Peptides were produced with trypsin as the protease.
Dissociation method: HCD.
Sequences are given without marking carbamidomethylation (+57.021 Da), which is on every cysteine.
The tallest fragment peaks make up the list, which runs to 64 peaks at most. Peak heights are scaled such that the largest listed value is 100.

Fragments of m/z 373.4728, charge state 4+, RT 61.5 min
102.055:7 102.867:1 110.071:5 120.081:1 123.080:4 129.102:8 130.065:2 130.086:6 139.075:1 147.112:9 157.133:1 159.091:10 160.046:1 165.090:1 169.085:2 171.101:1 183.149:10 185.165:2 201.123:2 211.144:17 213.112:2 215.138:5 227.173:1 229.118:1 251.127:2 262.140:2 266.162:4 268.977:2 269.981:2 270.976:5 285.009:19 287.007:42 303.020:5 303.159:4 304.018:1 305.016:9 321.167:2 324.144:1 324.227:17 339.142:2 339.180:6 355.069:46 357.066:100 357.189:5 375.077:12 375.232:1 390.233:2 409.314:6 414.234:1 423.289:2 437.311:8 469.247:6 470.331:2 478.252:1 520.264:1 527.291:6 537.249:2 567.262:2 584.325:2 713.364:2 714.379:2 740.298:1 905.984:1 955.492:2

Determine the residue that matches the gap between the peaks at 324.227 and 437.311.
Delta = 113.084; match: leucine or isoleucine (L/I) (residue mass 113.084).

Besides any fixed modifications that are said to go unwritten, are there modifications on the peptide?
Nope.

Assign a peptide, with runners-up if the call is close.
1. IPLLVELWHKDK (prob. 0.99)

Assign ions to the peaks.
b2 211.14, b3 324.23, imm W 159.09, a2 183.15, y1 147.11, y1-H2O 129.10, b4 437.31, imm E 102.06, y7-H2O 2+ 469.25, a4 409.31, y4 527.29, y1-NH3 130.09, imm H 110.07, y5 2+ 357.19, y2 262.14, y5 713.36, y7 955.49, y3 390.23, y9 2+ 584.33, internal WHKD 567.26, y7 2+ 478.25

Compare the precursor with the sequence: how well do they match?
m/z (calc) = 373.4737; error = -2.4 ppm.

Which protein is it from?
Centrosomal protein of 120 kDa (CEP120, Q8N960), residues 528 to 539.

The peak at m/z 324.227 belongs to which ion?
m/z 324.227 = b3; the first 3 residues (IPL), charge 1+.